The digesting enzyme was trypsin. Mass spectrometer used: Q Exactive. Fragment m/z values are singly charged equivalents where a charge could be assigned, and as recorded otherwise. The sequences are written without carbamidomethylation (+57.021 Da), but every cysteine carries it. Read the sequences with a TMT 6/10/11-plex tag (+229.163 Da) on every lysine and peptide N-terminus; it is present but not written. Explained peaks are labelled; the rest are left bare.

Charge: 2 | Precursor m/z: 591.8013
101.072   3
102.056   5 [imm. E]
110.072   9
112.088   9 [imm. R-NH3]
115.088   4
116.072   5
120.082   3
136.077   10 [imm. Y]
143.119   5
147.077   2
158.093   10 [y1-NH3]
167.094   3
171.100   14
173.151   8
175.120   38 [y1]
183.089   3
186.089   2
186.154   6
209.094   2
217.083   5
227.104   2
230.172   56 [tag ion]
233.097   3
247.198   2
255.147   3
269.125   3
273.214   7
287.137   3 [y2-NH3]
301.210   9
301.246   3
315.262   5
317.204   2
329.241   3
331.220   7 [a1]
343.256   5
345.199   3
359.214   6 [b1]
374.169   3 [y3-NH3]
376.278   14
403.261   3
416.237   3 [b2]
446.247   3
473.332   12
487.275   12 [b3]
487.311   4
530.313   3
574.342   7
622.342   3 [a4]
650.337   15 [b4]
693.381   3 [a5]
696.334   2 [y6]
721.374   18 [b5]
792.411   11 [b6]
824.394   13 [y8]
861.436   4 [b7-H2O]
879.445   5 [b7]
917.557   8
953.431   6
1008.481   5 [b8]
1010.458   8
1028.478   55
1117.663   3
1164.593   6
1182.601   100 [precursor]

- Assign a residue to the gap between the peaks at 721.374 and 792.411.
  Subtraction gives 71.037, which matches the residue mass of alanine (A) (71.037).

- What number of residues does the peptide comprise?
  Peptide length = 9 residues.

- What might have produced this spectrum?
  #1 EGAYAASER	0.99

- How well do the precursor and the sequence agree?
  m/z (calc) = 591.8013; error = +0.1 ppm.

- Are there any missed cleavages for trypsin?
  No missed cleavages.

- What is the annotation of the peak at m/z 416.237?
  The peak at m/z 416.237 is assigned to b2, which represents the first 2 residues (EG), charge 1+.

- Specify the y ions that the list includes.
  y1, y6 and y8.